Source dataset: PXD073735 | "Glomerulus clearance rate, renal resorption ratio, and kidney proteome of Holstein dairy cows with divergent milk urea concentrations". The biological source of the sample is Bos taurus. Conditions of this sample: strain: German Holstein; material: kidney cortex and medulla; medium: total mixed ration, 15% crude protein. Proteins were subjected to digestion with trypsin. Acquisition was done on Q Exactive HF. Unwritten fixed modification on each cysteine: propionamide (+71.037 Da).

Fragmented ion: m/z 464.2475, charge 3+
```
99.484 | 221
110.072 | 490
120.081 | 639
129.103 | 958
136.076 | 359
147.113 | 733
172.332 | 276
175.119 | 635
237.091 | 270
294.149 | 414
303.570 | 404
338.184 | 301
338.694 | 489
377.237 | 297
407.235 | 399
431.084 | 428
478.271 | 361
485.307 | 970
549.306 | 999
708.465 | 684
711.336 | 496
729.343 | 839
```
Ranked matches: {"EKLENDIAAIM[Oxidation]K": "99%"}
Formula: C59H103N15O21S
Theoretical neutral mass: 1389.7174 Da
Intensity explained: 53%
Cleavages seen: 6 of 11
Species: Bos taurus
Precursor neutral mass: 1389.721 Da
Order not shown by the fragments: E1-D6
Interpreted peaks:
```
99.484 | 221 <none>
110.072 | 490 <none>
120.081 | 639 <none>
129.103 | 958 <y(1)-H2O+>
136.076 | 359 <none>
147.113 | 733 <y(1)+>
172.332 | 276 <none>
175.119 | 635 <none>
237.091 | 270 <none>
294.149 | 414 <y(2)+>
303.570 | 404 <none>
338.184 | 301 <none>
338.694 | 489 <none>
377.237 | 297 <none>
407.235 | 399 <y(3)+>
431.084 | 428 <none>
478.271 | 361 <y(4)+>
485.307 | 970 <y(5)-CH4SO+>
549.306 | 999 <y(5)+>
708.465 | 684 <none>
711.336 | 496 <b(6)-H2O+>
729.343 | 839 <b(6)+>
```